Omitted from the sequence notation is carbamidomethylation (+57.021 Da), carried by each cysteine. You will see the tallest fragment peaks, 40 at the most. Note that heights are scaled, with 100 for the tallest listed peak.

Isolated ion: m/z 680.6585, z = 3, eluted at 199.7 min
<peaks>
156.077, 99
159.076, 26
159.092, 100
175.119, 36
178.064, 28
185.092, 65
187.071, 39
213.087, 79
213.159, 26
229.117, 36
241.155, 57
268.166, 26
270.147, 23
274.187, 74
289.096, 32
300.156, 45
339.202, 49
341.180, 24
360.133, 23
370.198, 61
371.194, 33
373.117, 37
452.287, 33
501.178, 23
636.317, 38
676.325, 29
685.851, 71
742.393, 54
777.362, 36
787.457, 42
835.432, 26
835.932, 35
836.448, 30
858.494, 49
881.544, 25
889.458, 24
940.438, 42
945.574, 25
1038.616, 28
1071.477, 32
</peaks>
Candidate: DALAADIDAIMYTTEGDVR
ID confidence: very high
Modifications: none | Share of listed intensity explained: 21% | Cleavages seen: 8 of 18 | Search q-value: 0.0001 | Neutral mass: 2038.954 Da | Residues the ladder does not order: D1-A2, A5-I10, Y12-T13, T14-D17
Ions assigned: y(2) (274.187), b(3) (300.156), y(8) (940.438), b(2) (187.071), y(1) (175.119), b(4) (371.194), y(9) (1071.477), y(6) (676.325), a(2) (159.076)

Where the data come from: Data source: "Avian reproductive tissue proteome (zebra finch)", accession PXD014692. Biological source: Taeniopygia guttata. Experimental condition: run type: fraction series; extract: RIPA buffer protein extract, SDS-PAGE in-gel tryptic digest. The proteins were cleaved with trypsin. Precursors were fragmented using HCD; instrument: Q Exactive.